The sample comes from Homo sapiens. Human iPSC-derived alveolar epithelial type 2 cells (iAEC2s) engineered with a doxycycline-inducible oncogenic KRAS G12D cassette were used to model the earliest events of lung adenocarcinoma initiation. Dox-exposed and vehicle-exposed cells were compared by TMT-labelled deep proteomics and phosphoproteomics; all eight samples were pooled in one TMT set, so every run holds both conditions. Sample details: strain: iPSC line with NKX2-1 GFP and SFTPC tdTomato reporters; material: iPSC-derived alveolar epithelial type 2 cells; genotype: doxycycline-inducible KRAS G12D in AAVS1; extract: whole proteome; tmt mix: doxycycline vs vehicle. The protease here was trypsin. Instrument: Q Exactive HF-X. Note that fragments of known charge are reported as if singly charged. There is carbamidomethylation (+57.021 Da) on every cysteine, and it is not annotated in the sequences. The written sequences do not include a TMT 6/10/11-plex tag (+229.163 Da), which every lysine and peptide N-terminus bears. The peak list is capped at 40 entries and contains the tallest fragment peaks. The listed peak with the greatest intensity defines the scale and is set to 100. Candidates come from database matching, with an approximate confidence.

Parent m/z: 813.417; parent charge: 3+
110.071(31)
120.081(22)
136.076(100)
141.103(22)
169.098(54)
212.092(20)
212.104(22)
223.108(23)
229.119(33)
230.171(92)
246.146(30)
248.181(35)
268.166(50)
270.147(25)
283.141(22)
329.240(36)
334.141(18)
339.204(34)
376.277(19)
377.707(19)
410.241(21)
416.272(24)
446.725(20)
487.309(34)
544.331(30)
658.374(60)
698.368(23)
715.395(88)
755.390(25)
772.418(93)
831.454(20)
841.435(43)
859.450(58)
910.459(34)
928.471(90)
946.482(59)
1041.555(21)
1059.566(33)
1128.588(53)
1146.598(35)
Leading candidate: VSAGNGGSSLSYTNPAVAATSANL (99%)
Elemental formula: C100[13C]4H169N28[15N]O38 | Calculated monoisotopic mass: 2437.2288 Da | Share of listed intensity explained: 83% | Bond coverage: 12 of 23 | From protein: Mucin-1 (MUC1, P15941) | Protein positions: 1232-1255 | Measured neutral mass: 2437.229 Da | Residues the ladder does not order: Y12-A22, N23-L24
Ions assigned: {"246.15": "y2", "329.24": "b1", "416.27": "b2", "487.31": "b3", "544.33": "b4", "658.37": "b5", "715.40": "b6", "772.42": "b7", "859.45": "b8", "946.48": "b9", "1059.57": "b10", "1146.60": "b11", "229.12": "y2-NH3", "698.37": "b6-NH3", "755.39": "b7-NH3", "841.44": "b8-H2O", "928.47": "b9-H2O", "1041.56": "b10-H2O", "1128.59": "b11-H2O", "831.45": "a8", "141.10": "int PA-CO", "169.10": "int PA", "212.10": "int NP", "268.17": "int PAV", "283.14": "int NPA", "339.20": "int PAVA", "410.24": "int PAVAA", "136.08": "immonium Y", "230.17": "whole tag"}